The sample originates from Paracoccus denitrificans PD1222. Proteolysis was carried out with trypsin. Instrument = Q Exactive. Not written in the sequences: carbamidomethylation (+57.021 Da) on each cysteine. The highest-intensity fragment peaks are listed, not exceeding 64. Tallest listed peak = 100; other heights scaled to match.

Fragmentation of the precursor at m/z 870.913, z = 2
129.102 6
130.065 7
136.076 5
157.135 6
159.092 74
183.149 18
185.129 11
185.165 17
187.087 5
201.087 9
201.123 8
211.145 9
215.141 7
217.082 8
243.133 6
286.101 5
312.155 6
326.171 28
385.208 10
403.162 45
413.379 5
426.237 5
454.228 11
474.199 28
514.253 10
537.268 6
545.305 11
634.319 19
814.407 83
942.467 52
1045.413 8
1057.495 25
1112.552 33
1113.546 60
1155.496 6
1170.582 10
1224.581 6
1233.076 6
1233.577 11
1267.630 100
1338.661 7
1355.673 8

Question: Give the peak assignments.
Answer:
545.305  y5
814.407  y8 +PGD
942.467  y10 +GA
1057.495  y11 +D
1170.582  y12 +L
1267.630  y13 +P
634.319  y13++
1338.661  y14 +A
217.082  b2 +TD
403.162  b3 +W
474.199  b4 +A
183.149  int(PL-CO)
211.145  int(PL)
215.141  int(EL-CO)
243.133  int(EL)
326.171  int(PLD)
454.228  int(PLDGA)
159.092  W immonium

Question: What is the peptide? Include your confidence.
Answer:
- TDWAPLDGAPGDELGAR - 99%